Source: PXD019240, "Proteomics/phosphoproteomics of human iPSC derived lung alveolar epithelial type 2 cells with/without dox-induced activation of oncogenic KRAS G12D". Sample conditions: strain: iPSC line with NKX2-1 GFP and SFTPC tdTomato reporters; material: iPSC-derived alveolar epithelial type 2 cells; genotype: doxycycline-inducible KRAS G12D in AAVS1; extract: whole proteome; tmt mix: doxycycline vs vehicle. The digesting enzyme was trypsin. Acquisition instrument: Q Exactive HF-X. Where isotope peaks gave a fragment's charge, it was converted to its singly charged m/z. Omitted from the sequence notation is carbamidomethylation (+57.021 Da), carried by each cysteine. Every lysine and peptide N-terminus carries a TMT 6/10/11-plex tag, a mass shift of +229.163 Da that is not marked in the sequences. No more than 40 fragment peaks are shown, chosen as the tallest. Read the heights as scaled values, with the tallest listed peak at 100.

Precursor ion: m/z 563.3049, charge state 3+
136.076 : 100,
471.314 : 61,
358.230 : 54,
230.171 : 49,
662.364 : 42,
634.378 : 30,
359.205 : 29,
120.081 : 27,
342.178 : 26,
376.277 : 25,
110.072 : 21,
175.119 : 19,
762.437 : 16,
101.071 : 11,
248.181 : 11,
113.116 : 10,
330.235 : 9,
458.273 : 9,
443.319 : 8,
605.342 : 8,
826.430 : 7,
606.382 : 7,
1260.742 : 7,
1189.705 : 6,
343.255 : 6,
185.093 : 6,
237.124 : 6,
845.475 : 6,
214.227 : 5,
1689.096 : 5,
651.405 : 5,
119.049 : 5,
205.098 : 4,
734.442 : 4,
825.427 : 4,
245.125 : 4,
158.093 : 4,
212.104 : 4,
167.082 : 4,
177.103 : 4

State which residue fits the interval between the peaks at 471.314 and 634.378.
Spacing 163.064 -> tyrosine (Y), residue mass 163.063.

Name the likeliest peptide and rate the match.
QIYQTYGFVPSR
Reliability: confident

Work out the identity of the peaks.
imm Y = 136.076; b2 = 471.314; b1 = 358.230; tag ion = 230.171; y6 = 662.364; b3 = 634.378; y3 = 359.205; imm F = 120.081; y3-NH3 = 342.178; y1 = 175.119; b4 = 762.437; imm Q = 101.071; a1 = 330.235; y4 = 458.273; a2 = 443.319; y5 = 605.342; a3 = 606.382; internal-PS = 185.093; b5-H2O = 845.475; internal-GF = 205.098; a4 = 734.442; y7 = 825.427; y2-NH3 = 245.125; y1-NH3 = 158.093; internal-PS-H2O = 167.082; internal-GF-CO = 177.103

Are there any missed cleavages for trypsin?
Zero.

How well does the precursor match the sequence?
We calculate m/z 563.3050, so the error is -0.2 ppm.